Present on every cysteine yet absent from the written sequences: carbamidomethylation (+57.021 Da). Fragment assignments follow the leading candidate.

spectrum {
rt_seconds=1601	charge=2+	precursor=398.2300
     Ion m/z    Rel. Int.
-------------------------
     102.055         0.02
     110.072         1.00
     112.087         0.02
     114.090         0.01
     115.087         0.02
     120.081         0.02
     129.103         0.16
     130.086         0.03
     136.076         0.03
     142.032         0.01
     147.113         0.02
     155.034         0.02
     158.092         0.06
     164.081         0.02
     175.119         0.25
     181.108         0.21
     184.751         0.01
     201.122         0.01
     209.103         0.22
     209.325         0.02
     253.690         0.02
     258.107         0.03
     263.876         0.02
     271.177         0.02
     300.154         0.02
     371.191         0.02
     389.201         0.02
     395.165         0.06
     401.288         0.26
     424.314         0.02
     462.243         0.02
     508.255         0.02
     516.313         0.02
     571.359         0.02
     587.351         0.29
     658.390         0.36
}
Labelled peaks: imm(H) at 110.072, imm(R-NH3) at 112.087, y1-NH3 at 158.092, y1 at 175.119, a2 at 181.108, b2 at 209.103, int(AAD) at 258.107, y2-NH3 at 271.177, int(ADL) at 300.154, int(AADL) at 371.191, b4 at 395.165, y3 at 401.288, b5 at 508.255, y4 at 516.313, y5 at 587.351, y6 at 658.390
Putative peptide: HAADLLR (prob. 0.90)
PTMs: none; Calculated monoisotopic mass: 794.4399 Da; Matched intensity: 85%; Bond coverage: 6 of 6; Protein match: Oxidoreductase NAD-binding domain-containing protein 1 (OXNAD1, Q96HP4); Position in protein: 190-196; Organism: Homo sapiens; Observed mass: 794.445 Da

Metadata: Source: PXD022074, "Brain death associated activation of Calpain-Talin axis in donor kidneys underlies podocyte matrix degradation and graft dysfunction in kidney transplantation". Taxonomy: Homo sapiens. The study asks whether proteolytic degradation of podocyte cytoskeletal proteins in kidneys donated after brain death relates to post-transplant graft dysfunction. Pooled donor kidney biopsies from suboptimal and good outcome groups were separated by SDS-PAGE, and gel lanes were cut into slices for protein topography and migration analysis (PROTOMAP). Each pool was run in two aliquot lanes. Conditions of this sample: run type: fraction series; material: kidney cortex biopsy, pooled; fraction: gel slice 17. The proteins underwent trypsin digestion. Instrument = Q Exactive HF.